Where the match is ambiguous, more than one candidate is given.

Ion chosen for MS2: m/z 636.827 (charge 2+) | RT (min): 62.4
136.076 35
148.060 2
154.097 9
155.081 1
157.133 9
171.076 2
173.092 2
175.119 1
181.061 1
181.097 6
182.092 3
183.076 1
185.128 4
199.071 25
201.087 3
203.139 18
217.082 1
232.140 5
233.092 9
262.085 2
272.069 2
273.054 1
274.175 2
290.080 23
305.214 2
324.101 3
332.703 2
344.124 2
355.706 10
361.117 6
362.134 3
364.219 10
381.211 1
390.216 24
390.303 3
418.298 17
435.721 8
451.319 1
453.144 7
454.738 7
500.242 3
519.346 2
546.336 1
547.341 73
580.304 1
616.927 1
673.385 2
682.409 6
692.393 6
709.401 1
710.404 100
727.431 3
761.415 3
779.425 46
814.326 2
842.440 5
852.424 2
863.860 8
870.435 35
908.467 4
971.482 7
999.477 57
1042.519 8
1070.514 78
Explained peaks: 136.076 = immonium Y, 173.092 = int(EA-CO), 183.076 = int(EA-H2O), 185.128 = y2-H2O, 201.087 = int(EA), 203.139 = y2, 262.085 = int(C(+57.02)E-CO), 272.069 = int(C(+57.02)E-H2O), 274.175 = y3, 290.080 = int(C(+57.02)E), 305.214 = cleaved tag, 324.101 = int(YC(+57.02)), 361.117 = int(C(+57.02)EA), 390.303 = a1, 418.298 = b1, 453.144 = int(EYC(+57.02)), 519.346 = a2, 547.341 = b2, 682.409 = a3, 692.393 = b3-H2O, 710.404 = b3, 842.440 = a4, 852.424 = b4-H2O, 870.435 = b4, 971.482 = a5, 999.477 = b5, 1042.519 = a6, 1070.514 = b6
Proposed peptide: (+304.21)-LEYC(+57.02)EALA (almost certain)
Calculated monoisotopic mass: 1271.6392 Da | Intensity explained: 70% | Bond coverage: 6 of 7 | Protein's organism: Mus musculus | Neutral mass: 1271.639 Da | Order not shown by the fragments: L7-A8

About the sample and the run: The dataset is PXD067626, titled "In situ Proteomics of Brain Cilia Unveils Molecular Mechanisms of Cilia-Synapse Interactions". Organism: Mus musculus. Streptavidin bead enrichment of biotinylated proteins, on-bead trypsin digestion, TMTpro labelling, pooling, high-pH reversed-phase fractionation (6 or 12 fractions); nanoLC on Accucore C18 with FAIMS on Orbitrap Exploris 480 or Ascend, HCD MS2. Proteolysis: trypsin. Ion dissociation was performed by HCD.